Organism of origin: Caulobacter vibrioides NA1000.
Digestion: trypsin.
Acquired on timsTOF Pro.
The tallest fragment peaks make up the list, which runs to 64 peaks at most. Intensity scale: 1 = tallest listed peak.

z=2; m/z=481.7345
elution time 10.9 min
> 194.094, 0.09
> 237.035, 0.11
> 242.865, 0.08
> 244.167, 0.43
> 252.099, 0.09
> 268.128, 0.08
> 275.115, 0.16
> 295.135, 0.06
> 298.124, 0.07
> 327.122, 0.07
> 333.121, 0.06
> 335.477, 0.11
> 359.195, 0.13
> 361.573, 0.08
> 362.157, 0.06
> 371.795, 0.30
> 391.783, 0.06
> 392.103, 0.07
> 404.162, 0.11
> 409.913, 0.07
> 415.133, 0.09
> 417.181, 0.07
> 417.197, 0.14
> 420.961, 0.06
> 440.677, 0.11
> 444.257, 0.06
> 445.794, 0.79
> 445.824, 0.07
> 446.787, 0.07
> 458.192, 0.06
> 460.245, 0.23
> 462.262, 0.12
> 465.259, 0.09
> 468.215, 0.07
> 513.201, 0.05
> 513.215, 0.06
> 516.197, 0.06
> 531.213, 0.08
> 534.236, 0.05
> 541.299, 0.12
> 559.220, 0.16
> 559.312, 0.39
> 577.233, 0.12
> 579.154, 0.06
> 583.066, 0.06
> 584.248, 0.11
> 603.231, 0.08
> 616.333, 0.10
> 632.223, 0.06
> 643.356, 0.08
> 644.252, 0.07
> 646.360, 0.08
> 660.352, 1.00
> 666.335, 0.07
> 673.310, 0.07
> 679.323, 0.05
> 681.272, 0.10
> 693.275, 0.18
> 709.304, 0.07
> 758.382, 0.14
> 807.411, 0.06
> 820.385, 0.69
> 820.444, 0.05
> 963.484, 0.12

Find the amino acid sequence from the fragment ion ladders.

The precursor, m/z 481.7345 with charge state 2+, has neutral mass 961.454 Da.

y ions: C-terminus first, starting mass water plus a proton (19.018):
y2 244.167: +225.149 = a gap that could be K + P
y3 359.195: +115.028 = D
y4 460.245: +101.050 = T
y5 559.312: +99.067 = V
y6 660.352: +101.040 = T
y7 820.385: +160.033 = C(+57.02)
MH+ - last y ion: 142.08 = tentatively A + A

Reading, N- to C-terminus: [142.08 Da]C(cam)TVTD[225.149 Da] (unresolved stretches are given as masses).

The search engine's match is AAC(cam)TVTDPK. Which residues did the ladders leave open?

142.08 Da is AA, whose residues add up to 142.074.
225.149 Da is PK, whose residues add up to 225.148.
The whole peptide comes to 961.454 Da, against 961.454 measured.

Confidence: 0.99
Annotation: 244.167 (y(2)), 359.195 (y(3)), 460.245 (y(4)), 559.312 (y(5)), 660.352 (y(6)), 820.385 (y(7)), 404.162 (b(4)), 541.299 (y(5)-H2O), 275.115 (a(3)), 417.197 (internal TVTD)